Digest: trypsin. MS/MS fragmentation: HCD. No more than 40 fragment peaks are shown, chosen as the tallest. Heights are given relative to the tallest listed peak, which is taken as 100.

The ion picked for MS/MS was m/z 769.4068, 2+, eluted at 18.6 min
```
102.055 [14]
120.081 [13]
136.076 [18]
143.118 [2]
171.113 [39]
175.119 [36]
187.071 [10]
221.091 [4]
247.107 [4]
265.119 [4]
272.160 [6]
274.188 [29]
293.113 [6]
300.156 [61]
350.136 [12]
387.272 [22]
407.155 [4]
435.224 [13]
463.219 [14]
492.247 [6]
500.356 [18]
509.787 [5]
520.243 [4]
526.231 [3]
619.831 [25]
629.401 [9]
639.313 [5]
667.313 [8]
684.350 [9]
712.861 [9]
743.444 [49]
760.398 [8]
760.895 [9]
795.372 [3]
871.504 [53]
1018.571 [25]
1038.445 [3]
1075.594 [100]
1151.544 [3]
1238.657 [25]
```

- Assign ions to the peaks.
  y9: 1075.59
b3: 300.16
y7: 871.50
y6: 743.44
b2: 171.11
y1: 175.12
y2: 274.19
y8: 1018.57
y10^2: 619.83
y10: 1238.66
y3: 387.27
Imm-Y: 136.08
y4: 500.36
b4: 463.22
Imm-E: 102.06
a4: 435.22
Imm-F: 120.08
int(GEY): 350.14
int(GE): 187.07
y12^2: 712.86
parent-NH3^2: 760.90
y11^2: 684.35
y5: 629.40
parent-H2O^2: 760.40
b6: 667.31
int(EY): 293.11
a5: 492.25
a3: 272.16
y8^2: 509.79
a6: 639.31
int(EY-CO): 265.12
b5: 520.24
int(YG): 221.09
int(GEYG): 407.16
b9: 1038.45
b10: 1151.54
b7: 795.37
a2: 143.12

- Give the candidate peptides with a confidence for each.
  #1 LGEYGFQNELIVR (0.99)